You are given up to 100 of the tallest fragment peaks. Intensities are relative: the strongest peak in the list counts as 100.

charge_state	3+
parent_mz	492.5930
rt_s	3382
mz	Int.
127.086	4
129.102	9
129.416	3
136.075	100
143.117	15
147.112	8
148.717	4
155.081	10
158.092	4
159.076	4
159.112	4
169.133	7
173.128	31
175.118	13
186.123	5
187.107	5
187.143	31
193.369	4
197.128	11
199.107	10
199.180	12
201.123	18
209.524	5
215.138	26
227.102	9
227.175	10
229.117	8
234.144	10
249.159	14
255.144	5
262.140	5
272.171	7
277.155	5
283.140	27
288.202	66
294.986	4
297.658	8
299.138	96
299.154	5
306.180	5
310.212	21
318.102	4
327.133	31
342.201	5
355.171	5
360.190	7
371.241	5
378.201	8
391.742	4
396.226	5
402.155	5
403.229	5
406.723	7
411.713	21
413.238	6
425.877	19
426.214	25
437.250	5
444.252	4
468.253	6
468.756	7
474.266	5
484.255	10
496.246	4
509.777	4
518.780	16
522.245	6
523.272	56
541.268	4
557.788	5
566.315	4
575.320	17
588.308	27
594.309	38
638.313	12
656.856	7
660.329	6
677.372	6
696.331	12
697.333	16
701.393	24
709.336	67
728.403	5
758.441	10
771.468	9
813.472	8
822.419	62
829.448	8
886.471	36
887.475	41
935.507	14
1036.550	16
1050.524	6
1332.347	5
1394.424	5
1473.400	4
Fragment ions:
PG-CO internal	127.09
Y immonium	136.08
PG internal	155.08
y1-NH3	158.09
y1	175.12
IT-CO internal	187.14
IT-H2O internal	197.13
II-CO internal	199.18
ID-CO internal	201.12
IT internal	215.14
II internal	227.18
ID internal	229.12
YI-CO internal	249.16
y4++	262.14
YI internal	277.16
y5++	297.66
a2	299.14
b2	327.13
IID internal	342.20
y6++	355.17
YIT-H2O internal	360.19
YIT internal	378.20
y7++	411.71
IIDA internal	413.24
y8++	468.25
y8++ M+1	468.76
y9-H2O++	509.78
y9++	518.78
y4	523.27
b4	541.27
y10-H2O++	566.32
y10++	575.32
y5	594.31
y11++	656.86
y6	709.34
y7	822.42
y8	935.51
y9	1036.55
Possible identities: {"YYITIIDAPGH(cam)R": "leaning, 75%"}

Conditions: The analysed material came from Homo sapiens. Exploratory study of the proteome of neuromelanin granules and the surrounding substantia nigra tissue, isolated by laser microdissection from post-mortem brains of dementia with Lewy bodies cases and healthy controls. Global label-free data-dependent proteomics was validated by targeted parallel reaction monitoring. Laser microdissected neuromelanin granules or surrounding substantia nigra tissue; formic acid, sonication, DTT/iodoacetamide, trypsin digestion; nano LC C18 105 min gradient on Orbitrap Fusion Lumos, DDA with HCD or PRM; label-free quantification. Enzymatic digestion was performed using trypsin. Fragmentation by HCD; spectra measured on Orbitrap Fusion Lumos.